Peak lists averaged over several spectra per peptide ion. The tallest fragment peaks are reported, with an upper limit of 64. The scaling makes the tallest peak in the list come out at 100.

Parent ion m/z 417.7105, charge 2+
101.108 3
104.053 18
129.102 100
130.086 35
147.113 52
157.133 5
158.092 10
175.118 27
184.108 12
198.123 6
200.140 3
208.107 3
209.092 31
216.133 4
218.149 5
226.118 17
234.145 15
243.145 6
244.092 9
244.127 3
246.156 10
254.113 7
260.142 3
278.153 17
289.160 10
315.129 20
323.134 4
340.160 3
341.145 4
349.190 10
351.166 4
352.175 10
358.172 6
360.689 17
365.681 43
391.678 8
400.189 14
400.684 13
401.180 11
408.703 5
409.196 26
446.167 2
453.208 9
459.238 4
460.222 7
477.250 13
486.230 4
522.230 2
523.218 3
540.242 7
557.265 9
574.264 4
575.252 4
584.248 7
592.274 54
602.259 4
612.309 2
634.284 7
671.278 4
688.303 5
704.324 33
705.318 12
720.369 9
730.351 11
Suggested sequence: NKDQAMK (confident, 99%)
Bond coverage: 6 of 6
From protein: Peptide chain release factor RF2 (prfB, P07012)
Residues: 283-289
Residues the ladder does not order: none
Fragment ions: immonium K (101.108), immonium M (104.053), y1-H2O (129.102), y1-NH3 (130.086), y1 (147.113), internal KD-CO (216.133), b2-NH3 (226.118), b2 (243.145), internal DQ (244.092), internal KD (244.127), y2-H2O (260.142), y2 (278.153), internal DQA (315.129), b3-H2O (340.160), b3-NH3 (341.145), y3 (349.190), y6-NH3²⁺ (352.175), b3 (358.172), y6²⁺ (360.689), prec-H2O²⁺ (408.703), prec-NH3²⁺ (409.196), internal DQAM (446.167), y4-H2O (459.238), y4-NH3 (460.222), y4 (477.250), b4 (486.230), b5-NH3 (540.242), b5 (557.265), y5-H2O (574.264), y5-NH3 (575.252), y5 (592.274), b6-NH3 (671.278), b6 (688.303), y6 (720.369)

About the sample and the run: Taxonomy: Escherichia coli. These are HCD spectra.